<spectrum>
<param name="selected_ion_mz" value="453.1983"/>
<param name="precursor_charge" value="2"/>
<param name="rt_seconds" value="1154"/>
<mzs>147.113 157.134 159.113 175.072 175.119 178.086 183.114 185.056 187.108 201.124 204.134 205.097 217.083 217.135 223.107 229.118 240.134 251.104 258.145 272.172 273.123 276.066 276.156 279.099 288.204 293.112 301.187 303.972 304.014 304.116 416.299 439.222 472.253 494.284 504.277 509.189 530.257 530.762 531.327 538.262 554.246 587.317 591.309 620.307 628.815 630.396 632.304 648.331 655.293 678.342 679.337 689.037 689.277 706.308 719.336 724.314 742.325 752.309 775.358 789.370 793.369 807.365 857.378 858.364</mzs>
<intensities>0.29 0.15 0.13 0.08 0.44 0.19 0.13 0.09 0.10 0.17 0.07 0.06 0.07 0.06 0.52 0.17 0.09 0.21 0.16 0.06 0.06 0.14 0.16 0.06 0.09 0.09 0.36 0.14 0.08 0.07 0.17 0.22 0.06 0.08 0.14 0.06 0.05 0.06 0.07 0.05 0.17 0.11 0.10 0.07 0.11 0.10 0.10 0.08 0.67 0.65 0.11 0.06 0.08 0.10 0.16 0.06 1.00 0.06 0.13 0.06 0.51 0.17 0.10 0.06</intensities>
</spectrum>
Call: YSTDYEK (prob. 0.99)
Modifications: none
Calculated monoisotopic mass: 904.3814 Da
Error: +0.7 ppm
Species: Bos taurus
Neutral mass: 904.382 Da
Labelled peaks: 147.113 (y1+) | 223.107 (a2+) | 251.104 (b2+) | 258.145 (y2-H2O+) | 276.156 (y2+) | 304.116 (internal STD) | 439.222 (y3+) | 509.189 (internal TDYE) | 554.246 (y4+) | 655.293 (y5+) | 724.314 (y6-H2O+) | 742.325 (y6+)

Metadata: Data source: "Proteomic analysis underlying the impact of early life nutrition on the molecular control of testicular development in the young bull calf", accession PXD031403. The sample comes from Bos taurus. Peptides were produced with trypsin as the protease. Spectra were acquired by HCD fragmentation; the instrument was Q Exactive.